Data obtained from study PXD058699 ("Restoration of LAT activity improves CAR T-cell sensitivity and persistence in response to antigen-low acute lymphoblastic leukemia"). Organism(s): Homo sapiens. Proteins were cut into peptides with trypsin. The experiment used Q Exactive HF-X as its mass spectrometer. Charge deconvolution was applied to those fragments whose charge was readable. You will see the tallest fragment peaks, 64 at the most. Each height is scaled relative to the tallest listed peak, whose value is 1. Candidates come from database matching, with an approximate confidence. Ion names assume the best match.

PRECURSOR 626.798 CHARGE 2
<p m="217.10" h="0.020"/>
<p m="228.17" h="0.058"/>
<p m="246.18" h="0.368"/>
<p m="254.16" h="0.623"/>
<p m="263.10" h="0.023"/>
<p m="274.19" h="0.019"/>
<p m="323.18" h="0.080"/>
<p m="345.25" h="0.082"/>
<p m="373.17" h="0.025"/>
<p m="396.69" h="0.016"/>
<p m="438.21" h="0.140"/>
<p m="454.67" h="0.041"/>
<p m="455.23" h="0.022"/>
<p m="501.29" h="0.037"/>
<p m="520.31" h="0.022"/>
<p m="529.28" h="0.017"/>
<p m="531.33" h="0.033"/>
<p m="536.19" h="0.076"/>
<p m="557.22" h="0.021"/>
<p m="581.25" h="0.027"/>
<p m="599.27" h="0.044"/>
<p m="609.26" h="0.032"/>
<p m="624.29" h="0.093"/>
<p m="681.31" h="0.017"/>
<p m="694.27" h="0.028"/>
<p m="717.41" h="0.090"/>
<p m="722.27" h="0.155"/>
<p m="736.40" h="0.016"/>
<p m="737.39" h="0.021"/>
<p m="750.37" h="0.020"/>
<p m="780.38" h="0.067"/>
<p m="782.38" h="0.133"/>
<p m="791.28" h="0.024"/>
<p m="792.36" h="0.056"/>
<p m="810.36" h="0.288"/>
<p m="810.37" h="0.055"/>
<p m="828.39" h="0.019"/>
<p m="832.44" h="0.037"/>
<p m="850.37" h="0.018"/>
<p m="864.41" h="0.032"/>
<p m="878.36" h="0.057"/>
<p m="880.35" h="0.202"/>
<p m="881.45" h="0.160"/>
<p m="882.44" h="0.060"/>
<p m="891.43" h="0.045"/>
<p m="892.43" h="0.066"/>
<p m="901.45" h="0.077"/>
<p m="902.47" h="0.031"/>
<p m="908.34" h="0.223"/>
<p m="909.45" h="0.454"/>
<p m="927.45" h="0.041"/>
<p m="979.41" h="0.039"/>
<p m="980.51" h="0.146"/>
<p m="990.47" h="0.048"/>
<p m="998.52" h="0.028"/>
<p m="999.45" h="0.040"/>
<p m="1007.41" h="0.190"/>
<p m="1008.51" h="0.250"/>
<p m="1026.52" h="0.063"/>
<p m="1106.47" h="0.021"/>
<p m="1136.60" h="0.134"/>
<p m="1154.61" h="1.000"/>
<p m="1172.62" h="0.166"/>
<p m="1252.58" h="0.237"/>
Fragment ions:
228.17	y2-H2O
246.18	y2
254.16	b2
323.18	b3-H3PO4
345.25	y3
373.17	internal-WW
438.21	b4-H3PO4
454.67	b6++
455.23	b7-H3PO4++
531.33	y4
536.19	b4
624.29	b5-H3PO4
694.27	a5
717.41	y5
722.27	b5
810.37	b6-H3PO4
832.44	y6
880.35	a6
901.45	y7-H3PO4
908.34	b6
909.45	b7-H3PO4
998.52	y8-H3PO4
999.45	y7
1007.41	b7
1008.51	b8-H3PO4
1106.47	b8
1252.58	precursor
Shortlist:
  RPS(ph)DWWVVK (almost certain, 99%)
Elemental formula: C56H82N15O16P
Matched intensity: 55%
Bonds covered: 7 of 8
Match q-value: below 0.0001
Protein's organism: Homo sapiens
Observed mass: 1251.581 Da